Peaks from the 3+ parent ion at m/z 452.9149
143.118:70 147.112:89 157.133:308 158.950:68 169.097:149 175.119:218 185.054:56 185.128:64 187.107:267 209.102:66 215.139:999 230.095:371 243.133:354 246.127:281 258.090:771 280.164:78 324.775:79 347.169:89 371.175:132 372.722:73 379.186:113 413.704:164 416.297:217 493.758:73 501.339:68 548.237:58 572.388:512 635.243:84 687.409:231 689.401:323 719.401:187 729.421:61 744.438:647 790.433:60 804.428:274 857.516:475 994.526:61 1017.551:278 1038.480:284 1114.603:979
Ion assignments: {"147.11": "y(1)", "416.30": "y(3)", "572.39": "y(5)", "687.41": "y(6)", "744.44": "y(7)", "372.72": "y(7)^2", "857.52": "y(8)", "1017.55": "y(9)", "1114.60": "y(10)", "243.13": "b(2)", "215.14": "a(2)", "230.10": "internal PC[+57.0215]-28", "258.09": "internal PC[+57.0215]", "371.18": "internal PC[+57.0215]L"}
First choice: LEPC[+57.0215]LGN[+0.9840]GVLRK, probability 0.99
Chemical formula: C58H101N17O18S; Explained intensity: 63%; Cleavages seen: 8 of 11; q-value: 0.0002; Protein: Uterine Lumin Expressed/locailized (ule-2, Q067X2); Protein positions: 102-113; Taxon: Caenorhabditis elegans

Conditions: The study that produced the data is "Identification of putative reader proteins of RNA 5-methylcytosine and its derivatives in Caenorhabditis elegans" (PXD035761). Sample from Caenorhabditis elegans. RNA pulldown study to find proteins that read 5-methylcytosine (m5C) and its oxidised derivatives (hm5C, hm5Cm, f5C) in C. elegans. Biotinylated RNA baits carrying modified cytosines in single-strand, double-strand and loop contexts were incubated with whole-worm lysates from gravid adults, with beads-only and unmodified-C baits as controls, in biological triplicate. Experimental condition: material: whole worm lysate, RNA bait pulldown; time: gravid adult; medium: NGM plates with E. coli HB101. The peptides result from digestion with trypsin. MS instrument: Q Exactive. The software merged each recognised isotope cluster into one peak at charge 1.